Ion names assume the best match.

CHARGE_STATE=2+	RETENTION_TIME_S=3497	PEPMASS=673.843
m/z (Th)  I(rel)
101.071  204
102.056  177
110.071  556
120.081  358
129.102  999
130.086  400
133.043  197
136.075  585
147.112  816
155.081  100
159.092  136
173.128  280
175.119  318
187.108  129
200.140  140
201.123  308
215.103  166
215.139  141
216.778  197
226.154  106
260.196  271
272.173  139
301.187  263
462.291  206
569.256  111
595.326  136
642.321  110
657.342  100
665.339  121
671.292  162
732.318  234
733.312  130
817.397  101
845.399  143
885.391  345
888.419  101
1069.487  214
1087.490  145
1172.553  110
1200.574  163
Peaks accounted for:
y1 147.112
y2 260.196
y4 462.291
y10++ 595.326
b5 671.292
b7 885.391
b9 1087.490
b10 1200.574
y1-H2O 129.102
y1-NH3 130.086
b9-H2O 1069.487
parent-NH3++ 665.339
imm. E 102.056
First choice: (ac)-DRDLEVDTTLK
How sure: 45%
Neutral mass: 1345.671 Da

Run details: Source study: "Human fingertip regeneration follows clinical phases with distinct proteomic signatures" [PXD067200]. The biological material was derived from Homo sapiens. Recorded for this sample: material: wound fluid; clinical group: fingertip amputation wound; treatment: silicone finger cap. Peptides were generated by digestion with trypsin. Data acquired on Q Exactive HF.